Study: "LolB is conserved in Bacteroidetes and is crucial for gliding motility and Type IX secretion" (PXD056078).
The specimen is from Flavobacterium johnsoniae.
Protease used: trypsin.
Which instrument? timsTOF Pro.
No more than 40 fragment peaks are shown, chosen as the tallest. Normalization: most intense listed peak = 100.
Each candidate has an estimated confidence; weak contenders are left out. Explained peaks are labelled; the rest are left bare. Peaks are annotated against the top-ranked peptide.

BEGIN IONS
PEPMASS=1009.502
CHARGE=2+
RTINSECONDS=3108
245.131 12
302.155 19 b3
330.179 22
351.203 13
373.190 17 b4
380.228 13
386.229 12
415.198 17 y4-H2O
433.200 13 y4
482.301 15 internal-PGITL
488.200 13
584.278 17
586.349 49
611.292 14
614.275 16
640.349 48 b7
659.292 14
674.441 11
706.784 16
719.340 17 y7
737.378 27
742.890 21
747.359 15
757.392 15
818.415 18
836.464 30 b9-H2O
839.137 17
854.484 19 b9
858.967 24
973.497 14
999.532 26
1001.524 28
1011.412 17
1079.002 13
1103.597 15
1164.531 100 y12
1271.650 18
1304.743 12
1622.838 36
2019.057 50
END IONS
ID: GMLAPGITLPGSFGQSAAQTN
Estimated probability: 0.85
Lower-ranked matches: another sequence or form 0.15
Mods: none
Cleavages seen: 6 of 20
Observed mass: 2016.989 Da